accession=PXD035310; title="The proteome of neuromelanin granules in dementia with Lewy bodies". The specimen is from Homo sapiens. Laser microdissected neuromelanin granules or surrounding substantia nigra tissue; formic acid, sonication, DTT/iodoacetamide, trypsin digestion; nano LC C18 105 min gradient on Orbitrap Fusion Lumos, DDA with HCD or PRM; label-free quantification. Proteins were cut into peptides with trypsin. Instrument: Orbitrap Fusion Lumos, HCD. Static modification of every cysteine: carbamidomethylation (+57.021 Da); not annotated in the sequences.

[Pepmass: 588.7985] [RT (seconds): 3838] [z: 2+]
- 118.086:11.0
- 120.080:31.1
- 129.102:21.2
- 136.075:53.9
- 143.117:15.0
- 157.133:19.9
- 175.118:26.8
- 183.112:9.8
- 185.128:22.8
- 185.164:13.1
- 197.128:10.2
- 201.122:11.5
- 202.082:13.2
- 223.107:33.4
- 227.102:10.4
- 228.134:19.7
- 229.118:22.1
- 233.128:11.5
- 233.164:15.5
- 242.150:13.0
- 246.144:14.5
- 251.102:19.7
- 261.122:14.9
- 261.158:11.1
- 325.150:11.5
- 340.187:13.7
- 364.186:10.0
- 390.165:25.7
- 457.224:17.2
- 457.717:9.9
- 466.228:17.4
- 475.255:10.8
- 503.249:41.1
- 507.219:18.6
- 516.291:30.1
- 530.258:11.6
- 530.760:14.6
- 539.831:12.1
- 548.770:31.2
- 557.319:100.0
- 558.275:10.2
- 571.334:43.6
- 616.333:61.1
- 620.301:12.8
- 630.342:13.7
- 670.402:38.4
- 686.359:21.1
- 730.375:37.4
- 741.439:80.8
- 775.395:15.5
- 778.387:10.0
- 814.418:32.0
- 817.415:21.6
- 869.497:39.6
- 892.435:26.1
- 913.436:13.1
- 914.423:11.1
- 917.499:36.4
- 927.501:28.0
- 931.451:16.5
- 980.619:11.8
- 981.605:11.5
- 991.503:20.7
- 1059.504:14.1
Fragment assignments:
118.086,y(1) +V
246.144,y(2) +Q
261.122,b(2) +YP
390.165,b(3) +E
503.249,b(4) +I
616.333,b(5) +I
730.375,b(6) +N
931.451,b(8) +SN
1059.504,b(9) +Q
228.134,y(2)-H2O
229.118,y(2)-NH3
913.436,b(8)-H2O
914.423,b(8)-NH3
233.128,a(2)
475.255,a(4)
340.187,internal PEI
136.075,imm. Y
Ranking:
  YPEIINSNQV (prob. 0.90)
  PYEIINSNQV (prob. 0.10)
These differ by one swap of neighbours.
Modifications: none | Molecular formula: C52H81N13O18 | Calculated mass: 1175.5823 Da | Precursor mass error: +0.2 ppm | Intensity explained: 27% | Bond coverage: 7 of 9 | Precursor neutral mass: 1175.582 Da | Termini: one end was not made by the enzyme | Residues whose order the peaks leave open: Y1-P2, S7-N8